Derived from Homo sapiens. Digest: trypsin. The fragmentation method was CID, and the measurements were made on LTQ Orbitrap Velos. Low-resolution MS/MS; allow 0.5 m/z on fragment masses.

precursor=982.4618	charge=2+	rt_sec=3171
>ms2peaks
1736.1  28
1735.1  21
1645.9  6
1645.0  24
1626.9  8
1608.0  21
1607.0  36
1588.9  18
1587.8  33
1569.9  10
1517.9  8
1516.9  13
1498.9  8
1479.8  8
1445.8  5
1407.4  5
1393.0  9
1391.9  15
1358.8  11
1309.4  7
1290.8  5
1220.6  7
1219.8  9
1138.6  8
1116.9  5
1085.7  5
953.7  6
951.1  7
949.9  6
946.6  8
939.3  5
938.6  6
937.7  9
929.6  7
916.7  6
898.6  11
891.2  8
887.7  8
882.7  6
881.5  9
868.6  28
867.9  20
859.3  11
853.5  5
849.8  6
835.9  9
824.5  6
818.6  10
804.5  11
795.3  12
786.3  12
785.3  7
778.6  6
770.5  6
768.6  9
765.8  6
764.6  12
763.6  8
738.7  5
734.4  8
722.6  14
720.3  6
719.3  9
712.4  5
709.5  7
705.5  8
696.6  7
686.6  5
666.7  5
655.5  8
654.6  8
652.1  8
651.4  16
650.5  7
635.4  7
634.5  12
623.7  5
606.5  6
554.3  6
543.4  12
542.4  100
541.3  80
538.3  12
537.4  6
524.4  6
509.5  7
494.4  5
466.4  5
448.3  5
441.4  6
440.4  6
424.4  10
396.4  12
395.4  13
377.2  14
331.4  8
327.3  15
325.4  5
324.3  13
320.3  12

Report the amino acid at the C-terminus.
That is phenylalanine (F).

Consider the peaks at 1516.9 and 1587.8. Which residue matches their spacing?
gap=70.9; residue=alanine (A); residue mass=71.0

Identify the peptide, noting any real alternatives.
ETGFHLTTTNQGASAAGPGF
Estimated confidence: almost certain, 99%

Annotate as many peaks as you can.
1587.8: b16; 1645.0: b17; 1588.9: b16 iso1; 377.2: y4; 1516.9: b15; 320.3: y3; 1358.8: b13; 1569.9: b16-H2O; 734.4: y9; 1517.9: b15 iso1; 1626.9: b17-H2O; 606.5: y7; 554.3: b5-H2O; 1645.9: b17 iso1; 448.3: y5; 1445.8: b14